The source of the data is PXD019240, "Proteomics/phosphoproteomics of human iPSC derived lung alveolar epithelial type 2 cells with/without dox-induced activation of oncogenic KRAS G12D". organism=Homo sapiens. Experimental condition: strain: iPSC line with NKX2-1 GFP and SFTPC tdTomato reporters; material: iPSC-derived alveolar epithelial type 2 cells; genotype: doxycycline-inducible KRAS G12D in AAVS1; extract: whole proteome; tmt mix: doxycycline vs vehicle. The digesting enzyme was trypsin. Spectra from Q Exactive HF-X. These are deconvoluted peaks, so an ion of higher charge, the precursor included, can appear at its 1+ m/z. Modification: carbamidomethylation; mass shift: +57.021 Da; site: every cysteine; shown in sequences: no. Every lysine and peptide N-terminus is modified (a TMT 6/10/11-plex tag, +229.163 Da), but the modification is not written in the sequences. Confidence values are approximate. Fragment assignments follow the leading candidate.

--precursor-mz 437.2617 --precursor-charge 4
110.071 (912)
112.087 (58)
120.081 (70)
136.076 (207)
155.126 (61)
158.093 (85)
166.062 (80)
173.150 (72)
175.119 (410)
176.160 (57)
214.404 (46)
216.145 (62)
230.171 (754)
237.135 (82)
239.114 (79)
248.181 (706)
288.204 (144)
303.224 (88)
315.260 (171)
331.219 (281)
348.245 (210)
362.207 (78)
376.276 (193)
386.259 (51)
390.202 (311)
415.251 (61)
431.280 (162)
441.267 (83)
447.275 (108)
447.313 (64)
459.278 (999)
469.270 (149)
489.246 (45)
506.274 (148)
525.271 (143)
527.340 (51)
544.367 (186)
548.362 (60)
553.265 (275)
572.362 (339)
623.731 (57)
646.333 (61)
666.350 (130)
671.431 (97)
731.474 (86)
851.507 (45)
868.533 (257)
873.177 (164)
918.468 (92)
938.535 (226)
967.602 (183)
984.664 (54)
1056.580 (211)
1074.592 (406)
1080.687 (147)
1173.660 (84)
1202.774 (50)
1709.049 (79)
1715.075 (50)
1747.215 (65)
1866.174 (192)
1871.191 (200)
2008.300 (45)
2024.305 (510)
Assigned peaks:
175.119,y1
731.474,y4
868.533,y5
967.602,y6
1080.687,y7
390.202,b1
553.265,b2
666.350,b3
158.093,y1-NH3
851.507,y5-NH3
362.207,a1
525.271,a2
110.071,immonium H
112.087,immonium R-NH3
136.076,immonium Y
230.171,whole tag
Putative peptide: CYLLVHQAKR, very high
Elemental formula: C73[13C]8H134N20[15N]2O18S
Matched intensity: 35%
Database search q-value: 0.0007
Stretches of unproven order: Q7-K9